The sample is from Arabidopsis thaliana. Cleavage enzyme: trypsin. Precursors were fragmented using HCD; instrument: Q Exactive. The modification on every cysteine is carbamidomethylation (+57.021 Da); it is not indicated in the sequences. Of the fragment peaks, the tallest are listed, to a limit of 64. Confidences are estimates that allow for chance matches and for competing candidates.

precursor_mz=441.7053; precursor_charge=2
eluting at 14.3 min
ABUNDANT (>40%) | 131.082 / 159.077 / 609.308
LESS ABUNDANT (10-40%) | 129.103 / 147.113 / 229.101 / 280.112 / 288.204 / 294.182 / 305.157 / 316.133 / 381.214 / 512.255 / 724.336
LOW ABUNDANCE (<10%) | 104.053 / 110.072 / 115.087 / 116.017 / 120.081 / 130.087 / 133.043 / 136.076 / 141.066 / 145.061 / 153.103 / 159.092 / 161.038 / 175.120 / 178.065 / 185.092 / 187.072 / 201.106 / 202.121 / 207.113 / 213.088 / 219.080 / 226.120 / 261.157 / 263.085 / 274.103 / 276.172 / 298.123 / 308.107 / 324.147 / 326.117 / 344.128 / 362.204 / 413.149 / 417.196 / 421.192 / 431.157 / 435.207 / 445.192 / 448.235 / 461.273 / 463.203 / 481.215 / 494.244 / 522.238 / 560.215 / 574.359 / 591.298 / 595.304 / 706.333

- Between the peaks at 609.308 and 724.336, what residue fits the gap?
  Observed difference: 115.028. Matching residue: aspartate (D). Residue mass: 115.027.

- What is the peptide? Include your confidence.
  SADPMSFK (99%)

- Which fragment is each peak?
  104.053 → immonium M
120.081 → immonium F
129.103 → y1-H2O
130.087 → y1-NH3
131.082 → a2
141.066 → b2-H2O
147.113 → y1
159.077 → b2
185.092 → int. DP-CO
187.072 → int. AD
201.106 → int. PM-CO
213.088 → int. DP
219.080 → int. MS
229.101 → int. PM
274.103 → b3
276.172 → y2-H2O
294.182 → y2
298.123 → int. PMS-H2O
305.157 → y5²⁺
316.133 → int. PMS
344.128 → int. DPM
381.214 → y3
463.203 → int. PMSF
494.244 → y4-H2O
512.255 → y4
591.298 → y5-H2O
609.308 → y5
724.336 → y6

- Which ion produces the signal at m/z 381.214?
  The identity of the m/z 381.214 peak is y3: the last 3 residues (SFK), charge 1+.

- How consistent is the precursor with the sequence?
  From the calculated m/z, 441.7049, an error of +0.8 ppm follows.

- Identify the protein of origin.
  Dihydroxy-acid dehydratase, chloroplastic (DHAD, Q9LIR4), residues 471 to 478 (other genes whose proteins hold it: 1).

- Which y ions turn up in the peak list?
  y1, y2, y3, y4, y5 and y6.